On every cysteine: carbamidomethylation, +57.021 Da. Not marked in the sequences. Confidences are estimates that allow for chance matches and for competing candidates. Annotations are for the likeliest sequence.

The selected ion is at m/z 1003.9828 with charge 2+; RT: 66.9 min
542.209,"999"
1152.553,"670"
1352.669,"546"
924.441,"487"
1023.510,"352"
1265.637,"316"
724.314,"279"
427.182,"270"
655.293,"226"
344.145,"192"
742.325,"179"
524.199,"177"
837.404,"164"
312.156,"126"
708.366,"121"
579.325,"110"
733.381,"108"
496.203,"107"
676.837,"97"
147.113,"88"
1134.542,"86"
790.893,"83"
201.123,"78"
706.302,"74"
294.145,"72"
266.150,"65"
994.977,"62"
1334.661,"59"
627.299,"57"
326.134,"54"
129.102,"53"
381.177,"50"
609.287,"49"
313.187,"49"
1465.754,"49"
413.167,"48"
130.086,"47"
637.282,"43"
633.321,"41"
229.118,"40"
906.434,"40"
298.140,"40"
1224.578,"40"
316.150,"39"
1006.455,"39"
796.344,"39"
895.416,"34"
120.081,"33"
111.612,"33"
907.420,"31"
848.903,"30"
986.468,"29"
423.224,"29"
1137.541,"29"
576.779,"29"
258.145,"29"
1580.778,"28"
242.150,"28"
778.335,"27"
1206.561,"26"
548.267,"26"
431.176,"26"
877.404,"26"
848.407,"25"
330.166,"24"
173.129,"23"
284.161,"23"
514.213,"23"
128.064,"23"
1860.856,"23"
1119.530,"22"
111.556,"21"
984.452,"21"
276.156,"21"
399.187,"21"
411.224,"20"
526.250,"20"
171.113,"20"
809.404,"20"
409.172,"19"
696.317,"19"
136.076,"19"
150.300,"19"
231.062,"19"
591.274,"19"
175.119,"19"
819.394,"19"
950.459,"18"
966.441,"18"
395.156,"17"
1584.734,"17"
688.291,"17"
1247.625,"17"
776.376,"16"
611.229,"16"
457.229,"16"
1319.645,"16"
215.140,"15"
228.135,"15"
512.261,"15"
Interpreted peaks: 147.113 (y1), 276.156 (y2), 423.224 (y3), 579.325 (y4), 708.366 (y5), 837.404 (y6), 924.441 (y7), 1023.510 (y8), 512.261 (y8^2), 1152.553 (y9), 576.779 (y9^2), 1265.637 (y10), 633.321 (y10^2), 1352.669 (y11), 676.837 (y11^2), 1465.754 (y12), 733.381 (y12^2), 1580.778 (y13), 790.893 (y13^2), 848.407 (y14^2), 312.156 (b3), 427.182 (b4), 542.209 (b5), 655.293 (b6), 742.325 (b7), 984.452 (b9), 1584.734 (b14), 1860.856 (b16), 129.102 (y1-18), 130.086 (y1-17), 258.145 (y2-18), 819.394 (y6-18), 906.434 (y7-18), 907.420 (y7-17), 1134.542 (y9-18), 1247.625 (y10-18), 1334.661 (y11-18), 294.145 (b3-18), 409.172 (b4-18), 524.199 (b5-18), 637.282 (b6-18), 724.314 (b7-18), 966.441 (b9-18), 284.161 (a3), 399.187 (a4), 514.213 (a5), 627.299 (a6), 994.977 (parent-18^2), 173.129 (internal-SL-28), 201.123 (internal-SL), 229.118 (internal-LD), 231.062 (internal-DD), 298.140 (internal-SLD-18), 316.150 (internal-SLD), 330.166 (internal-SIE), 344.145 (internal-LDD), 431.176 (internal-SLDD), 457.229 (internal-LDDL), 120.081 (imm(F)), 848.903 (y14^2 iso1)
Leading candidate: [Gln->pyro-Glu]-QSLDDLSIEVSEERFEK
Confidence: 99%
Modified residues: cyclisation to pyroglutamate on the N-terminus | Monoisotopic mass: 2005.9480 Da | Intensity explained: 85% | Backbone bonds with an ion: 14 of 16 | Protein match: 2-isopropylmalate synthase (leuA, A0A857DJY6) | Species: Dehalobacter restrictus | Order not shown by the fragments: Q1-L3

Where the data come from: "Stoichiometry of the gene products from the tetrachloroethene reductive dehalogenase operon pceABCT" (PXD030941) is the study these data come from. Source species: Dehalobacter restrictus. The protease used was trypsin. Fragmentation by HCD; spectra measured on Orbitrap Exploris 480.